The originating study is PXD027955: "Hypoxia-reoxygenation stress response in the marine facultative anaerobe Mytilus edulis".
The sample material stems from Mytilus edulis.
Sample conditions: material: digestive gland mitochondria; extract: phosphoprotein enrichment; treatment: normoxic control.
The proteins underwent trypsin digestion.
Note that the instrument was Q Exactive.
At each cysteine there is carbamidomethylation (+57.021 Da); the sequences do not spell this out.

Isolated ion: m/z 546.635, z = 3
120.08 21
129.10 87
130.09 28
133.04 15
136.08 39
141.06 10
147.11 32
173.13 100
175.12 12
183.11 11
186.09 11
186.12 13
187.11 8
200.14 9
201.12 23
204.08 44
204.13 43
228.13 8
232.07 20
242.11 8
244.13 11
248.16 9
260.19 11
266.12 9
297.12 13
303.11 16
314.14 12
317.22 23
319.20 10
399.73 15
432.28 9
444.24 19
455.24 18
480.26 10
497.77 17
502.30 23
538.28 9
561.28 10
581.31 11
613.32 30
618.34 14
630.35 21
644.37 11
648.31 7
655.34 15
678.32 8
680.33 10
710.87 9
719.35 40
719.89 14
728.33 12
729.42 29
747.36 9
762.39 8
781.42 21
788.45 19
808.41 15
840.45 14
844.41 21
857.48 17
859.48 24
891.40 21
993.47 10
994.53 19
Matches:
1. SLKDTVHQVQGQIGK: almost certain, 99%
Mods: none
Molecular formula: C70H120N22O23
Calculated monoisotopic mass: 1636.8897 Da
Share of listed intensity explained: 54%
Bond coverage: 11 of 14
Source protein: Glycogen [starch] synthase (MEDL_19582, A0A8S3RBC4)
Residues: 359-373
Species: Mytilus edulis
Assigned peaks:
120.08 21 ?
129.10 87 y1-H2O
130.09 28 y1-NH3
133.04 15 ?
136.08 39 ?
141.06 10 ?
147.11 32 y1
173.13 100 a2
175.12 12 ?
183.11 11 b2-H2O
186.09 11 int QG
186.12 13 y2-H2O
187.11 8 y2-NH3
200.14 9 int QV-CO
201.12 23 b2
204.08 44 ?
204.13 43 y2
228.13 8 int QV
232.07 20 ?
242.11 8 ?
244.13 11 int KD
248.16 9 ?
260.19 11 ?
266.12 9 int HQ
297.12 13 ?
303.11 16 ?
314.14 12 int QGQ
317.22 23 y3
319.20 10 ?
399.73 15 ?
432.28 9 ?
444.24 19 b4
455.24 18 b8²⁺
480.26 10 ?
497.77 17 y9²⁺
502.30 23 y5
538.28 9 ?
561.28 10 ?
581.31 11 ?
613.32 30 ?
618.34 14 ?
630.35 21 y6
644.37 11 ?
648.31 7 ?
655.34 15 y12²⁺
678.32 8 ?
680.33 10 ?
710.87 9 y13-NH3²⁺
719.35 40 ?
719.89 14 ?
728.33 12 ?
729.42 29 y7
747.36 9 ?
762.39 8 ?
781.42 21 b7
788.45 19 ?
808.41 15 ?
840.45 14 y8-NH3
844.41 21 ?
857.48 17 y8
859.48 24 ?
891.40 21 ?
993.47 10 ?
994.53 19 y9